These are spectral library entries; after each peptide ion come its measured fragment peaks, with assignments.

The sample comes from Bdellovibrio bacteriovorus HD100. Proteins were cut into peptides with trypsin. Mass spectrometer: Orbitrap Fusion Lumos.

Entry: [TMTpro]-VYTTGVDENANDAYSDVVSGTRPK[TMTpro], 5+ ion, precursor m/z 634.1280
136.076=0.13 = Y immonium
203.904=0.03
226.813=0.23
226.828=0.38
230.169=0.07
272.172=0.08
301.114=0.05 = int(AND)
305.215=0.07 = whole tag
367.214=0.12
369.224=1.00
376.219=0.07
377.191=0.05
380.712=0.10
388.287=0.06
404.283=0.15 = b1
404.728=0.07
406.262=0.14
416.248=0.23
430.246=0.19
431.775=0.08 = y5++
450.317=0.07
451.320=0.24 = y1
475.291=0.24 = y6++
519.346=0.17
521.290=0.06
522.358=0.08
524.826=0.17 = y7++
547.338=0.07
548.373=0.09 = y2
550.388=0.07
567.345=0.15 = b2
574.358=0.13 = y8++
613.322=0.15
631.872=0.11 = y9++
632.431=0.26
675.388=0.44 = y10++
675.472=0.16
701.454=0.09
745.363=0.04
753.378=0.05
756.917=0.25 = y11++
769.440=0.07 = b4
792.440=0.06 = y12++
816.480=0.13
826.462=0.19 = b5
849.952=0.06 = y13++
906.969=0.07 = y14++
925.529=0.06 = b6
978.578=0.04
1023.228=0.04
1107.589=0.05
1156.011=0.08
1169.591=0.04 = b8
1321.071=0.05
2249.088=0.05
2284.847=0.05
2337.338=0.05
2978.856=0.05
2981.550=0.18
Confidence in the match: 99%